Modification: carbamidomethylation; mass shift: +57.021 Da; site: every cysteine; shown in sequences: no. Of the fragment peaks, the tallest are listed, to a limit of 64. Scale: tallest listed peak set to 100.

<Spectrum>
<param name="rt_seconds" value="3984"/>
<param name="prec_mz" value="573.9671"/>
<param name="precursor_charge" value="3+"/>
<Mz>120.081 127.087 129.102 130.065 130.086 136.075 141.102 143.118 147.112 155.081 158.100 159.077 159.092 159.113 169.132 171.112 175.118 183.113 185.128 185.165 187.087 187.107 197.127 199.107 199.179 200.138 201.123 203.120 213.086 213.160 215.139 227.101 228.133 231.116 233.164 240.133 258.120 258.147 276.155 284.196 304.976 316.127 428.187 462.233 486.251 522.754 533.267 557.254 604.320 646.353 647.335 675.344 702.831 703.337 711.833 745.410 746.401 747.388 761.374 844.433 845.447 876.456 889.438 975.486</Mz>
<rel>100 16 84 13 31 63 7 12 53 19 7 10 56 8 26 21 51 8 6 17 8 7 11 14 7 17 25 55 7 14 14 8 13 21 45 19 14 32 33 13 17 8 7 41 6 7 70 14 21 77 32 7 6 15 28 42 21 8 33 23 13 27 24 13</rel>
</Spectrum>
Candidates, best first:
- LDKETTGVMVLAWEK | 99%
PTMs: none; Theoretical neutral mass: 1718.8913 Da; Precursor mass error: -6.9 ppm; Bond coverage: 9 of 14; Protein match: Pseudouridylate synthase RPUSD4, mitochondrial (Rpusd4, Q9CWX4); Position in protein: 152-166; Species: Mus musculus
Matched peaks: 129.102 is y1-H2O; 130.086 is y1-NH3; 147.112 is y1; 159.092 is imm W; 201.123 is a2; 258.147 is y2-H2O; 276.155 is y2; 284.196 is int VLA; 462.233 is y3; 486.251 is b4; 533.267 is y4; 646.353 is y5; 745.410 is y6; 746.401 is y13++; 844.433 is b8; 876.456 is y7; 975.486 is b9

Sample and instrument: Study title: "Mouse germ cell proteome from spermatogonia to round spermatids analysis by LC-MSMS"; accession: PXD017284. Material from Mus musculus was analysed. Recorded for this sample: material: male germ cells; fraction: fraction 2. Protein cleavage by trypsin. The spectra come from Q Exactive HF, and fragmentation was by HCD.